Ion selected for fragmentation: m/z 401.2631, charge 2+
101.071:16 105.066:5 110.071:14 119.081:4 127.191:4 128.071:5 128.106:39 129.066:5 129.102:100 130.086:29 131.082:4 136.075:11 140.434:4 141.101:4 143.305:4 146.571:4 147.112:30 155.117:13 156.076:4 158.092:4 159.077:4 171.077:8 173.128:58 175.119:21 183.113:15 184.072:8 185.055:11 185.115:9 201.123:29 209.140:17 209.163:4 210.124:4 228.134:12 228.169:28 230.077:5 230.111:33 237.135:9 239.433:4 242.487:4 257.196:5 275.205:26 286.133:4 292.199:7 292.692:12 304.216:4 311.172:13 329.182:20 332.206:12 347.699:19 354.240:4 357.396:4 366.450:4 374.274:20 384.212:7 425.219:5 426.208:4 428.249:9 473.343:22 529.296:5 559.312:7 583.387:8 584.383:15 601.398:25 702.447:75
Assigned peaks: y(1) +K 147.112, y(2) +K 275.205, y(3) +V 374.274, y(4) +V 473.343, y(5) +Q 601.398, y(6) +T 702.447, b(2) +VT 201.123, b(3) +Q 329.182, b(4) +V 428.249, y(1)-H2O 129.102, y(1)-NH3 130.086, y(2)-H2O 257.196, y(5)-NH3^2+ 292.692, b(2)-H2O 183.113, b(3)-H2O 311.172, a(2) 173.128, int. QV 228.134, int. VK 228.169, int. TQ 230.111, immonium Q 101.071
Proposed peptide: VTQVVKK
Estimated confidence: near certain, 99%
PTMs: none | Molecular formula: C36H68N10O10 | Explained intensity: 63% | Bonds covered: 6 of 6 | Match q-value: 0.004 | Residues the ladder does not order: none

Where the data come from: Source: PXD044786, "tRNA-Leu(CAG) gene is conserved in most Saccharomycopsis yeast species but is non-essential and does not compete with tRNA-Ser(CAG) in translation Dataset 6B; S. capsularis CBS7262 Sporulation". Species: Saccharomycopsis capsularis. Peptides were generated by digestion with trypsin. These spectra were measured on Q Exactive. Fragments with a clear isotope pattern were recalculated as singly charged ions.